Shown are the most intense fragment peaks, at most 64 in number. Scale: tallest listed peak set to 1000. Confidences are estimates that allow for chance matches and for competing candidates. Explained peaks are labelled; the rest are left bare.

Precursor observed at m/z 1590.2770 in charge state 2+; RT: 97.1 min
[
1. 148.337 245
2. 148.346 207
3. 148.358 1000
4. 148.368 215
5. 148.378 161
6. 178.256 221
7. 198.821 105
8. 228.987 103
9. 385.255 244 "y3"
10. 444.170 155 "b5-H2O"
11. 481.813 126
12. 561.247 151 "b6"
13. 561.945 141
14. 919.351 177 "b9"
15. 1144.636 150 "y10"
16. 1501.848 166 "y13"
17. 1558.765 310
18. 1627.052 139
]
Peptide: (ac)-TSSSGVDNEISLDSPM(ox)PIFNESSTLKPIR (toss-up)

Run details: Experimental condition: organism: Saccharomyces cerevisiae. Protease: trypsin. These are HCD spectra.